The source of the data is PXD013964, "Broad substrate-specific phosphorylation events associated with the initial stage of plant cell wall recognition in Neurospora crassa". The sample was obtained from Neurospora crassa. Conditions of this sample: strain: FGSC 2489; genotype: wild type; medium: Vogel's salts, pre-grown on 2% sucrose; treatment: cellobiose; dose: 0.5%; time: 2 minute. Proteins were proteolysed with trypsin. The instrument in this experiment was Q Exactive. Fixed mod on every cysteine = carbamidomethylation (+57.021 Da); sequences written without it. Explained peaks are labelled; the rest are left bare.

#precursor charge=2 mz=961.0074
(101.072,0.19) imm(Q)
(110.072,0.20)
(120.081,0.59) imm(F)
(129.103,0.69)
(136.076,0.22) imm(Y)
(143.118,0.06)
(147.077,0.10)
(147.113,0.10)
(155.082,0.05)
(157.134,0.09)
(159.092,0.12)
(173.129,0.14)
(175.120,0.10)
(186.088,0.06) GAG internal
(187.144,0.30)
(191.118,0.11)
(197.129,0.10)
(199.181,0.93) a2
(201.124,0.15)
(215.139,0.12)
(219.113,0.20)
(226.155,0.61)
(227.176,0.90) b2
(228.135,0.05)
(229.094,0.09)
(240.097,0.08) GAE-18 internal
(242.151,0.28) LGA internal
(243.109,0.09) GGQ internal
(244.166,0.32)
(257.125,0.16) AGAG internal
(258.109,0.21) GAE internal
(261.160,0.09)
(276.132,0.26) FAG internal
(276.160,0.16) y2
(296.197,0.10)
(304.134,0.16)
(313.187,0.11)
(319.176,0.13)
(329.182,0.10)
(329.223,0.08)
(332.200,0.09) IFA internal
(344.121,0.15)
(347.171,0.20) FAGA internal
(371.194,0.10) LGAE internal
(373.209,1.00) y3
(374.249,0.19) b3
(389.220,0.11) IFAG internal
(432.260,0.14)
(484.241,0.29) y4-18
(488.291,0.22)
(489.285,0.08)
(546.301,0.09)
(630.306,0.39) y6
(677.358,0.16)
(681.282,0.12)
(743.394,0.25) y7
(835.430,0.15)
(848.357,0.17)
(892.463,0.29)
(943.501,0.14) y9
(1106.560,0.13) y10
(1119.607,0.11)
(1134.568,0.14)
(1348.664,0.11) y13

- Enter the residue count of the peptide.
  A total of 19 residues.

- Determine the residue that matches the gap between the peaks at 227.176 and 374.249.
  With a residue mass of 147.068, phenylalanine (F) matches the gap of 147.073.

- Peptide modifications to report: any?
  No.

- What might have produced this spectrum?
  IIFAGAGGQYSILGAEPKE [high, 99%]

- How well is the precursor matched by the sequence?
  Taking 961.0069 as the calculated m/z, the error equals +0.5 ppm.